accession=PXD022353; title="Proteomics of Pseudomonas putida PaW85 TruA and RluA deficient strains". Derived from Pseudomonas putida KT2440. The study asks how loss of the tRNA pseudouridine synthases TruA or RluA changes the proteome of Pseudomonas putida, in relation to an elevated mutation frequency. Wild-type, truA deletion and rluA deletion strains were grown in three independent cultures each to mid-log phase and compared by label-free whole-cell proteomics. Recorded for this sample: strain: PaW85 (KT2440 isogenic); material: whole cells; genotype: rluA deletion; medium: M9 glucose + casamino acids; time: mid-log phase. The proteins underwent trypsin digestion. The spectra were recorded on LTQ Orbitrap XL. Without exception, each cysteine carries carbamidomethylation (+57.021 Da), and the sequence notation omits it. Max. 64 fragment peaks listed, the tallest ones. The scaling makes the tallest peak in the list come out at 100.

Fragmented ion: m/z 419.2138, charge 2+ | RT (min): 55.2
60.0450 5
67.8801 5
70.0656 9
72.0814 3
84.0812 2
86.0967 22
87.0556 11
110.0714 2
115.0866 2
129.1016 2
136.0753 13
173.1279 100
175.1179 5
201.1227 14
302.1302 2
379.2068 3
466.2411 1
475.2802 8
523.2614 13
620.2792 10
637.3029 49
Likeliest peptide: SLNGSGFR, 99%
Mods: none
Chemical formula: C35H56N12O12
Calculated mass: 836.4141 Da
Precursor mass error: -1.2 ppm
Explained intensity: 83%
Bond coverage: 5 of 7
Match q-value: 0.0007
Taxon: Pseudomonas putida
Order not fixed by the main ion series: S1-L2, G6-F7
Annotated peaks: {"60.0450": "a1", "86.0967": "Imm-L/I", "87.0556": "Imm-N", "173.1279": "a2", "175.1179": "y1", "201.1227": "b2", "379.2068": "y3", "466.2411": "y4", "523.2614": "y5", "620.2792": "y6-NH3", "637.3029": "y6"}